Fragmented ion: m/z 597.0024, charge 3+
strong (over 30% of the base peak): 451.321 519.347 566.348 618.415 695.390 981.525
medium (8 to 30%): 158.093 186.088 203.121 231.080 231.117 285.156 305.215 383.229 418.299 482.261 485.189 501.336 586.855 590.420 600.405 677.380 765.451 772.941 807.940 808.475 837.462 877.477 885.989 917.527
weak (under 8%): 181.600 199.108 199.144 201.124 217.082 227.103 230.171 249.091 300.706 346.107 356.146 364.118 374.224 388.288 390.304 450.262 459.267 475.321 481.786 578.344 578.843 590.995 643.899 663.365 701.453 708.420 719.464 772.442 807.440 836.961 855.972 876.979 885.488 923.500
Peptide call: [TMTpro]-LTVM[Oxidation]TDLEDK[TMTpro] (99%)
Theoretical neutral mass: 1787.9836 Da; Error: +1.0 ppm; Share of listed intensity explained: 64%; Backbone bonds with an ion: 9 of 9; Protein's organism: Mus musculus; Residues the ladder does not order: none
Fragment annotation: 201.124 internal TV; 217.082 internal TD; 231.080 internal M[Oxidation]T-H2O; 249.091 internal M[Oxidation]T; 305.215 whole tag; 346.107 internal M[Oxidation]TD-H2O; 364.118 internal M[Oxidation]TD; 390.304 a1; 418.299 b1; 451.321 y1; 501.336 b2-H2O; 519.347 b2; 566.348 y2; 590.420 a3; 590.995 parent-H2O^3+; 600.405 b3-H2O; 618.415 b3; 677.380 y3-H2O; 695.390 y3; 701.453 b4-CH4SO; 765.451 b4; 808.475 y4; 917.527 b6-CH4SO; 923.500 y5; 981.525 b6

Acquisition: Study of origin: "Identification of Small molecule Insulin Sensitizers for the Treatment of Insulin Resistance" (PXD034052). The origin of the sample is Mus musculus. Recorded for this sample: multiplex: pooled TMTpro-16plex channels of mixed experimental conditions. The proteins were cleaved with trypsin. Acquisition details: instrument Orbitrap Eclipse, fragmentation HCD.